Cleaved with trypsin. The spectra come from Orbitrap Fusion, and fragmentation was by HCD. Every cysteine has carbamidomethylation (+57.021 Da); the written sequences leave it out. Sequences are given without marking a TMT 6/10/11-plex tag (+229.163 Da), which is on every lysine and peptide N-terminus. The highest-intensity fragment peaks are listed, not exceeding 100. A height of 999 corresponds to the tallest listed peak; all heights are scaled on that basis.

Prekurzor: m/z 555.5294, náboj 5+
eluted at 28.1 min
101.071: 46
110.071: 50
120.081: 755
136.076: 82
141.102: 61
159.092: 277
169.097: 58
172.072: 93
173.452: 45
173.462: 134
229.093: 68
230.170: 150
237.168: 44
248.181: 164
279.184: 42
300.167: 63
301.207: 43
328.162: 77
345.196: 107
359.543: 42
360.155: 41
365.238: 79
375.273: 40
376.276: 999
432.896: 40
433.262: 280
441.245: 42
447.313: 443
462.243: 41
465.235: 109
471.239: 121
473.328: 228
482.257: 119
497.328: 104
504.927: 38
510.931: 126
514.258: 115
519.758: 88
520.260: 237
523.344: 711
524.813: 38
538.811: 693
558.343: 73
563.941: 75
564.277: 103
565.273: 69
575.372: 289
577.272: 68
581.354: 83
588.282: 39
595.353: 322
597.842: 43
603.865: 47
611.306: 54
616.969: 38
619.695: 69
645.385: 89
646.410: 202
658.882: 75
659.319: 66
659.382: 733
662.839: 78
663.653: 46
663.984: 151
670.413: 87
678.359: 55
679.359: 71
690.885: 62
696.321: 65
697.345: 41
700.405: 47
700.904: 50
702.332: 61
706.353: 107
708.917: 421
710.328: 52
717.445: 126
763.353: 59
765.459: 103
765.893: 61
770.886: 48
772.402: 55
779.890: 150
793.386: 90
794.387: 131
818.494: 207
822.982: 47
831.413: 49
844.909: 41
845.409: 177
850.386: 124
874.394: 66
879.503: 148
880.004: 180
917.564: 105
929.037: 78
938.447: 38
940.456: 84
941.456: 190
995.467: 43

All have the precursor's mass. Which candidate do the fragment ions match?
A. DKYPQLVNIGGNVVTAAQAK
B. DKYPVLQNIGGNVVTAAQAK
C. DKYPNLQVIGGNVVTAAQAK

C, which is DKYPNLQVIGGNVVTAAQAK. Matched ions (b and y): 13 for A, 13 for B and 16 for C.

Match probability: 99%
Peak assignments:
ion	m/z
y1	376.276
y2	447.313
y3	575.372
y4	646.410
y5	717.445
y6	818.494
y7	917.564
b1	345.196
b3++	433.262
b5++	538.811
b6++	595.353
b7++	659.382
b8++	708.917
b9++	765.459
b12++	879.503
b13++	929.037
y3-NH3	558.343
GN internal	172.072
GGN internal	229.093
GGNV internal	328.162
immonium Q	101.071
immonium Y	136.076
cleaved tag	230.170
b12++ 13C	880.004